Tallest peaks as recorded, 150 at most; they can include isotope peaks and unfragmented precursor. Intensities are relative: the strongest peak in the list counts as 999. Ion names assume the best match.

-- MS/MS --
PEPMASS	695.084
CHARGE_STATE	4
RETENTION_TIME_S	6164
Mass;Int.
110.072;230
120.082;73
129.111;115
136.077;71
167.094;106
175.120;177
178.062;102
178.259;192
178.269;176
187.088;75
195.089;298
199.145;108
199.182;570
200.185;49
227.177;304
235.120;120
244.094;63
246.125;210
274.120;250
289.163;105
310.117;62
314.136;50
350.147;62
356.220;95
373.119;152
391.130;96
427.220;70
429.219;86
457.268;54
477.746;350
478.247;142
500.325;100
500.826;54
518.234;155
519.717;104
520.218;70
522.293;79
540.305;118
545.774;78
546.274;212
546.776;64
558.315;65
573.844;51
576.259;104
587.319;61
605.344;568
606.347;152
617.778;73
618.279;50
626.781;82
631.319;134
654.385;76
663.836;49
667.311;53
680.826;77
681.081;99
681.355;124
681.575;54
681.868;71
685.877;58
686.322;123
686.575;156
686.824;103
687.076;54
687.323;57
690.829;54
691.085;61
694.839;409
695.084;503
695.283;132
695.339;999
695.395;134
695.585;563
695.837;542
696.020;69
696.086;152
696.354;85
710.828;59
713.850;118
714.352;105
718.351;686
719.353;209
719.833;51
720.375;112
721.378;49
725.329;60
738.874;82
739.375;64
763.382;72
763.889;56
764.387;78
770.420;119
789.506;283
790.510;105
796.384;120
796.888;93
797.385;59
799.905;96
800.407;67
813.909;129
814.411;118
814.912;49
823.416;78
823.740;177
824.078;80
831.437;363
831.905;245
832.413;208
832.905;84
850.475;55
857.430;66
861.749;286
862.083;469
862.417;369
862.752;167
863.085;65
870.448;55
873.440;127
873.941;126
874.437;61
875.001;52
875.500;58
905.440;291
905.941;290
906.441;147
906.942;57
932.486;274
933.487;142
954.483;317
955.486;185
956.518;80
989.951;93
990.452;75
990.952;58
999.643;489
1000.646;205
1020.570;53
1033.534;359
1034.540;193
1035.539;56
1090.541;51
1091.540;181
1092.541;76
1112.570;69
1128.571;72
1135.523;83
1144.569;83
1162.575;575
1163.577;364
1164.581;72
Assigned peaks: 110.072 [imm. H] | 120.082 [imm. F] | 136.077 [imm. Y] | 167.094 [a2] | 175.120 [y1] | 195.089 [b2] | 310.117 [b3] | 350.147 [int. PHD] | 429.219 [y7++] | 477.746 [y8++] | 478.247 [y8++ iso1] | 519.717 [b8++] | 520.218 [b8++ iso1] | 546.274 [y9++] | 546.776 [y9++ iso1] | 576.259 [b9++] | 605.344 [y5] | 606.347 [y5 iso1] | 617.778 [b10-H2O++] | 618.279 [b10-H2O++ iso1] | 626.781 [b10++] | 667.311 [b11-H2O++] | 680.826 [y22++++] | 681.081 [y22++++ iso1] | 690.829 [precursor-NH3++++] | 691.085 [precursor-NH3++++ iso1] | 695.084 [precursor++++] | 695.339 [precursor++++ iso1] | 695.585 [precursor++++ iso2] | 695.837 [precursor++++ iso3] | 710.828 [b12-H2O++] | 713.850 [y12++] | 714.352 [y12++ iso1] | 719.833 [b12++] | 720.375 [y6] | 721.378 [y6 iso1] | 763.382 [y13++] | 763.889 [y13++ iso1] | 764.387 [y13++ iso2] | 813.909 [y14++] | 814.411 [y14++ iso1] | 814.912 [y14++ iso2] | 857.430 [y7] | 861.749 [y21+++] | 862.083 [y21+++ iso1] | 862.417 [y21+++ iso2] | 862.752 [y21+++ iso3] | 870.448 [y15++] | 954.483 [y8] | 955.486 [y8 iso1] | 1091.540 [y9] | 1092.541 [y9 iso1] | 1135.523 [b19++]
Call: GHDERPWC[Carbamidomethyl]LTVSFTHPHDPYVAR
Certainty: 99%
Modified residues: carbamidomethylation on C8 | Formula: C124H177N37O35S | Share of listed intensity explained: 40% | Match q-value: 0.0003 | Source protein: Choline sulfatase protein (betC, Q2K0W5) | Protein positions: 180-202 | Neutral mass: 2776.307 Da
Another precursor seems to contribute: LIETTISINDNR, 2+, precursor 694.87. Ions: 227.177 [b2] | 289.163 [y2] | 356.220 [b3] | 457.268 [b4] | 518.234 [y4] | 558.315 [b5] | 631.319 [y5] | 718.351 [y6] | 831.437 [y7] | 932.486 [y8] | 1033.534 [y9] | 1162.575 [y10]

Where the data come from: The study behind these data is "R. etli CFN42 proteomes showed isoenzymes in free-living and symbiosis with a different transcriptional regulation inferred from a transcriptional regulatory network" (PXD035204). Organism: Rhizobium etli CFN 42. Recorded for this sample: strain: CFN42; material: bacteroids from root nodules; setting: symbiosis with Phaseolus vulgaris; time: 18 days post-inoculation. Protease used: trypsin. Note that the data were acquired on LTQ with HCD fragmentation.